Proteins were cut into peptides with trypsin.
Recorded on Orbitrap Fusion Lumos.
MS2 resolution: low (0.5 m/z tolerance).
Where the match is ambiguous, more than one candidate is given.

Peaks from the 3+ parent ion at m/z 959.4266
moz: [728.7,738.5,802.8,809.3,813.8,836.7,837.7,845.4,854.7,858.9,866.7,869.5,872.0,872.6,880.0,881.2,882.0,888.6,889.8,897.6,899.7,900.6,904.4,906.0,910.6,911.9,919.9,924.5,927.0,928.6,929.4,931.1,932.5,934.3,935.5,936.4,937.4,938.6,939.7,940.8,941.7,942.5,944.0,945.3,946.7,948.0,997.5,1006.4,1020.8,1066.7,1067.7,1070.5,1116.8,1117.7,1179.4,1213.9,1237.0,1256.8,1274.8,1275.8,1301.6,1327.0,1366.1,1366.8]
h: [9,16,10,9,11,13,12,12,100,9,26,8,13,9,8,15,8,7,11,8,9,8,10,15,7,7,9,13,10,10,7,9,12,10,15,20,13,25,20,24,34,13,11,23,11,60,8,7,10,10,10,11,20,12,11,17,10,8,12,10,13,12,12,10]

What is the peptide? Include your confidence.
  HTEALNAVTEFLEM(ox)GTYSQW(diox)DEEK [good, 85%]

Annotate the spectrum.
738.5: y5, 866.7: y6, 1116.8: y8, 1274.8: y10, 836.7: b8, 1066.7: b10, 1213.9: b11, 1327.0: b12, 728.7: b13 2+, 881.2: b16 2+, 1006.4: b18 2+, 1179.4: b20 2+, 1237.0: b21 2+, 1256.8: y10-H2O, 1117.7: y8 iso1, 1275.8: y10 iso1